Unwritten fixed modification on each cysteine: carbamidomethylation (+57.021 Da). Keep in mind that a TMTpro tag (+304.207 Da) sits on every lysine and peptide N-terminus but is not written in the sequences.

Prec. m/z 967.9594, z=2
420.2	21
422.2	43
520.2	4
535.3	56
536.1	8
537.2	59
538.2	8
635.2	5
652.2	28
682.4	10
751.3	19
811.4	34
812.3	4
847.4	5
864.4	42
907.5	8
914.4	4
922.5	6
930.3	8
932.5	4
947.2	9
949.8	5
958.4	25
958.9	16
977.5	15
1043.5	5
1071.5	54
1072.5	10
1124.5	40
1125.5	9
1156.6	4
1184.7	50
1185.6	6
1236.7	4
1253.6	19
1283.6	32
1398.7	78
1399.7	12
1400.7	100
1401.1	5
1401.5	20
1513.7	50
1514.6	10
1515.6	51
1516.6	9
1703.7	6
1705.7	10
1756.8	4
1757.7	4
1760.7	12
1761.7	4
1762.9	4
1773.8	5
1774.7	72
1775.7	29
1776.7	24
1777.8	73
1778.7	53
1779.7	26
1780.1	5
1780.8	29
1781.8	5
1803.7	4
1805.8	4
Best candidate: DDFEFILVDDCSR
How sure: 99%
Elemental formula: C78[13C]7H128N18[15N]2O29S
Monoisotopic mass: 1933.9052 Da
Precursor mass error: -0.5 ppm
Matched intensity: 70%
Cleavages seen: 11 of 12
Measured neutral mass: 1933.904 Da
Fragment annotation: 422.2 y3; 537.2 y4; 652.2 y5; 751.3 y6; 864.4 y7; 977.5 y8; 1124.5 y9; 1253.6 y10; 1400.7 y11; 1515.6 y12; 420.2 b1; 535.3 b2; 682.4 b3; 811.4 b4; 958.4 b5; 1071.5 b6; 1184.7 b7; 1283.6 b8; 1398.7 b9; 1513.7 b10; 1760.7 b12; 520.2 y4-NH3; 635.2 y5-NH3; 847.4 y7-NH3; 930.3 a5; 1043.5 a6; 1156.6 a7; 958.9 p-H2O++; 536.1 b2 13C; 538.2 y4 13C; 812.3 b4 13C; 1072.5 b6 13C; 1125.5 y9 13C; 1185.6 b7 13C; 1399.7 b9 13C; 1514.6 b10 13C; 1516.6 y12 13C; 1761.7 b12 13C

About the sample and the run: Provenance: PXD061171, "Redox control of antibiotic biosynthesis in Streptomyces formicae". Sample organism: Streptomyces formicae. Experimental condition: material: whole-cell biomass; medium: SFM agar; time: 5 days growth. The digesting enzyme was trypsin. The instrument in this experiment was Orbitrap Eclipse; ions were fragmented by CID. Expect fragment mass errors of up to 0.5 m/z.